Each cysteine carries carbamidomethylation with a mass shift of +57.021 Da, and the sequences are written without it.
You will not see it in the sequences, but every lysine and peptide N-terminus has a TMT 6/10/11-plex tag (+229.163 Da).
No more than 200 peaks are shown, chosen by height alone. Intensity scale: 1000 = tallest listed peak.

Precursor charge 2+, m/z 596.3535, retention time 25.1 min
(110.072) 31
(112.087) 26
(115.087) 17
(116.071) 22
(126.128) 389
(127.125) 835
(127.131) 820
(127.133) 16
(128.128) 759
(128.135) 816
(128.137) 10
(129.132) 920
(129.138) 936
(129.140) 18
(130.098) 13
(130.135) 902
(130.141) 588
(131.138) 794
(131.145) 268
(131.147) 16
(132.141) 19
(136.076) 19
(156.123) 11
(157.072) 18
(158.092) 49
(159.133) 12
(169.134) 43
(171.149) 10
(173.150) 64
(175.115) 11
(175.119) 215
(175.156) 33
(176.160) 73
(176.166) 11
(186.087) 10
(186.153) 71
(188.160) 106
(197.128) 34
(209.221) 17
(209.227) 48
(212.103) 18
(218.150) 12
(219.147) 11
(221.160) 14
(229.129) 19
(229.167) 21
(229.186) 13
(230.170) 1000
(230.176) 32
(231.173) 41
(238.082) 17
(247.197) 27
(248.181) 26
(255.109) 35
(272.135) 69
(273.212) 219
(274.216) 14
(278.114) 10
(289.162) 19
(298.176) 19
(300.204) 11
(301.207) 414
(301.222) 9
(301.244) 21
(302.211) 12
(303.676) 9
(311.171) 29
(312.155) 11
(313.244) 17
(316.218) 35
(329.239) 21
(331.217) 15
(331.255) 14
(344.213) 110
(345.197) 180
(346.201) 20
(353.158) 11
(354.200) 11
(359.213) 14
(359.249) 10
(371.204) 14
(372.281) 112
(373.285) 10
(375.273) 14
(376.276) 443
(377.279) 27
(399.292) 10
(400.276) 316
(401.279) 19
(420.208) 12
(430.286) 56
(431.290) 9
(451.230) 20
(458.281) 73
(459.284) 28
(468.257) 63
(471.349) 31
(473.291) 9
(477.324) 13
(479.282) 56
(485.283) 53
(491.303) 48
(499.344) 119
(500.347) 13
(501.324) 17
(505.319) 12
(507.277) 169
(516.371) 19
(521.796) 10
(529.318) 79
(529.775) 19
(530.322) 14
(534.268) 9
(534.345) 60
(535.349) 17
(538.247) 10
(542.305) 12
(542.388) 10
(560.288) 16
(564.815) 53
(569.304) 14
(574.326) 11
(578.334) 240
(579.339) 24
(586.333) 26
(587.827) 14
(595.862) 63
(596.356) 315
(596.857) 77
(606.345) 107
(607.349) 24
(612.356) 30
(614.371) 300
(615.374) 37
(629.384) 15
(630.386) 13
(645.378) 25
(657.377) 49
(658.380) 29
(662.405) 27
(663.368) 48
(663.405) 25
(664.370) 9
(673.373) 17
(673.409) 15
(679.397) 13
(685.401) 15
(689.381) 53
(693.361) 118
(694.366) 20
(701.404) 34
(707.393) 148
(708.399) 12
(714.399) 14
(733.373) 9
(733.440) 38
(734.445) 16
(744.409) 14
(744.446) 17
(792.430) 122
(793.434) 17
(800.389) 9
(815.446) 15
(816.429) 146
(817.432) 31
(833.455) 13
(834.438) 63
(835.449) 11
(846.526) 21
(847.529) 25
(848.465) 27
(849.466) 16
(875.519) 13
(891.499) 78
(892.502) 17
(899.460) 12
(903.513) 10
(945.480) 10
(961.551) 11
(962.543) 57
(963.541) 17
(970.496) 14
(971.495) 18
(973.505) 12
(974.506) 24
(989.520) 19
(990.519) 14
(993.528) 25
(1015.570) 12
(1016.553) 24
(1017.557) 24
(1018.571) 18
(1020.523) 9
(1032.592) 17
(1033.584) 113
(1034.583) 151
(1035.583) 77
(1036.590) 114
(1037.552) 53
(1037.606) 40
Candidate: AVVDSDK, probability 99%
Calculated monoisotopic mass: 1190.6912 Da; Explained intensity: 72%; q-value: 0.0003; Precursor neutral mass: 1190.692 Da
Peak labels: 376.276 (y1 +K); 491.303 (y2 +D); 578.334 (y3 +S); 693.361 (y4 +D); 792.430 (y5 +V); 891.499 (y6 +V); 301.207 (b1 +A); 400.276 (b2 +V); 499.344 (b3 +V); 614.371 (b4 +D); 701.404 (b5 +S); 816.429 (b6 +D); 359.249 (y1-NH3); 473.291 (y2-H2O); 273.212 (a1); 372.281 (a2); 471.349 (a3); 673.409 (a5); 596.356 (parent^2); 230.170 (tag ion); 126.128 (reporter); 127.125 (reporter); 127.131 (reporter); 127.133 (reporter); 128.128 (reporter); 128.135 (reporter); 128.137 (reporter); 129.132 (reporter); 129.138 (reporter); 129.140 (reporter); 130.135 (reporter); 130.141 (reporter); 131.138 (reporter); 131.145 (reporter); 131.147 (reporter); 132.141 (reporter M+1); 231.173 (tag ion M+1); 274.216 (a1 M+1); 302.211 (b1 M+1); 373.285 (a2 M+1); 377.279 (y1 M+1); 401.279 (b2 M+1); 500.347 (b3 M+1); 579.339 (y3 M+1); 596.857 (parent^2 M+1); 615.374 (b4 M+1); 694.366 (y4 M+1); 793.434 (y5 M+1); 817.432 (b6 M+1); 892.502 (y6 M+1)
Apparently also in the isolation window: NYVTPVNR [z=2] - 175.119 (y1); 289.162 (y2); 485.283 (y4); 507.277 (b2); 586.333 (y5); 606.345 (b3); 685.401 (y6); 707.393 (b4); 848.465 (y7); 903.513 (b6); 1017.557 (b7)

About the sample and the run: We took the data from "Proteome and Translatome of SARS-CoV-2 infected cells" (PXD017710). Origin (species): Homo sapiens. Recorded for this sample: run type: fraction series; material: cells; fraction: 3. Digestion of the proteins employed trypsin. Precursors were fragmented using HCD; instrument: Q Exactive HF.